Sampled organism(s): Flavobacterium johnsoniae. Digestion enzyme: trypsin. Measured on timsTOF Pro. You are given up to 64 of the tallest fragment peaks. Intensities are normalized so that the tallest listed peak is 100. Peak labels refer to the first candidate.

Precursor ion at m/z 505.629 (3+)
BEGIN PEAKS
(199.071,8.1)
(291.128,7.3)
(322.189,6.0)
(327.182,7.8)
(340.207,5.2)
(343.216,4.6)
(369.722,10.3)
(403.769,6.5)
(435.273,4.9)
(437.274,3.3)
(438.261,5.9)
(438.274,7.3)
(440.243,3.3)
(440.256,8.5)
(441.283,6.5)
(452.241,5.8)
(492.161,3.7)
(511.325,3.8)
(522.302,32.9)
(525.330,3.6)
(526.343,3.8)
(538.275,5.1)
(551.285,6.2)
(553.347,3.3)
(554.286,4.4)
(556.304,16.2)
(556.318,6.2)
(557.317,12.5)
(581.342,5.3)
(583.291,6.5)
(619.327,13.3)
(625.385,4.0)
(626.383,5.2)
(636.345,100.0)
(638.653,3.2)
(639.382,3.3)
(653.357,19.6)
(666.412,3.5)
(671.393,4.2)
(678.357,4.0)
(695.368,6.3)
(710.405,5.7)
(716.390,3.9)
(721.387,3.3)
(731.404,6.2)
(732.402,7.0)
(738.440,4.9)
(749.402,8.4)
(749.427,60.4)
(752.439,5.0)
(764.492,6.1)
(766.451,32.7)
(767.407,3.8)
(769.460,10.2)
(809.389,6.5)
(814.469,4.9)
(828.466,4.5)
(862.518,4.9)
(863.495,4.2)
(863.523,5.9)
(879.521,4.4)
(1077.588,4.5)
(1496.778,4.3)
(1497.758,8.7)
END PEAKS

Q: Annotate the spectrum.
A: y5 636.345 | y6 749.427 | y4 522.302 | b7 766.451 | b6 653.357 | b5 556.304 | y5-NH3 619.327 | b6²⁺ 327.182 | y6-NH3 732.402 | b4 441.283 | y2 322.189 | y3 435.273 | y7 862.518 | b8 879.521

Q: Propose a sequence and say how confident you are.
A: VNKVDPLLNSLFR (confidence 99%)